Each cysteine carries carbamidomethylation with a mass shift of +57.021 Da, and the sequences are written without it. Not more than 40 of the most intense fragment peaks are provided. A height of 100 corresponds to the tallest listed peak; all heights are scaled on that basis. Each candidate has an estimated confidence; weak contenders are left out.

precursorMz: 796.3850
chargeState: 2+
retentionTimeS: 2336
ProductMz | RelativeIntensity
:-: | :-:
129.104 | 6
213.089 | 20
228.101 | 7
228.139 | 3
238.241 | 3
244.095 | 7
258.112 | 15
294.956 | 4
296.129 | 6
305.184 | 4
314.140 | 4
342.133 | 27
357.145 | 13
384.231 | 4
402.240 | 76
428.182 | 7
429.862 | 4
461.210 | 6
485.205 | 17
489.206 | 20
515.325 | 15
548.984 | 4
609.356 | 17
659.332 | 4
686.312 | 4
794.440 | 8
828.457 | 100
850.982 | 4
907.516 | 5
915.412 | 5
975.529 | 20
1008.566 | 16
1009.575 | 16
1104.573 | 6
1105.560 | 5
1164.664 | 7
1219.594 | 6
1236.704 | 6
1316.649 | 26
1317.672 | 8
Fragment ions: y1-H2O 129.104, internal PD 213.089, b3-H2O 258.112, internal TPD-H2O 296.129, y3 305.184, internal TPD 314.140, internal PDE 342.133, y4-H2O 384.231, y4 402.240, internal FPTD 461.210, internal PDEF 489.206, y5 515.325, y8 828.457, y9 975.529, y10 1104.573, y11 1219.594, y12 1316.649
Best match: SSTPDEFPTDIPGTK
Confidence: high
Theoretical neutral mass: 1590.7413 Da; Precursor error: +8.9 ppm; Explained intensity: 68%; Backbone bonds with an ion: 8 of 14; Protein: Eukaryotic translation initiation factor 2 subunit 3 (EIF2S3, P41091); Observed mass: 1590.755 Da; Order taken from the database: S1-T3, P8-D10, G13-K15

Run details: Origin (species): Homo sapiens. Frag. method: HCD.